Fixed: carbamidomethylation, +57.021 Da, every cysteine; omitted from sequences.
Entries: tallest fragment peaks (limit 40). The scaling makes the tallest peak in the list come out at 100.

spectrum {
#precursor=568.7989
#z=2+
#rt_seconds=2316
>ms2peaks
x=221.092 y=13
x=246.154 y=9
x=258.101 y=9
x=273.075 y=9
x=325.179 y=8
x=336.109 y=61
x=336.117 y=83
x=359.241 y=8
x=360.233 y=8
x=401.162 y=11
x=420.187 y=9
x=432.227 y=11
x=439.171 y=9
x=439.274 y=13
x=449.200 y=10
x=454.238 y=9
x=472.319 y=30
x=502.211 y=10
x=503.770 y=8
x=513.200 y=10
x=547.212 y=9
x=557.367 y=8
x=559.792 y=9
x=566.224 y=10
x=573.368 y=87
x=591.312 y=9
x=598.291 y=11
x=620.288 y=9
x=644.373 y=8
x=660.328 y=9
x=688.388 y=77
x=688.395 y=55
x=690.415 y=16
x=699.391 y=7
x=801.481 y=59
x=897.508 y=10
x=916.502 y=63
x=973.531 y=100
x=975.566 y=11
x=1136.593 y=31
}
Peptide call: YGDLDTLLAR
Assignment confidence: 99%
PTMs: none; Chemical formula: C50H81N13O17; Precursor error: -3.6 ppm; Bond coverage: 8 of 9; Source protein: DNA polymerase I (polA, A0A0H3CCK5); Protein's organism: Caulobacter vibrioides; Precursor neutral mass: 1135.583 Da; Order not fixed by the main ion series: A9-R10
Marked peaks: 221.092: b2, 246.154: y2, 336.117: b3, 359.241: y3, 401.162: int GDLD, 449.200: b4, 472.319: y4, 559.792: precursor-H2O(2+), 573.368: y5, 688.395: y6, 801.481: y7, 916.502: y8, 973.531: y9, 1136.593: precursor

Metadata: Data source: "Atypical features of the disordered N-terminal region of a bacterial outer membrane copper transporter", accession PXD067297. The analysed material came from Caulobacter vibrioides NA1000. Sample details: strain: NA1000; medium: PYE. The protease here was trypsin. The measurements were made on timsTOF Pro.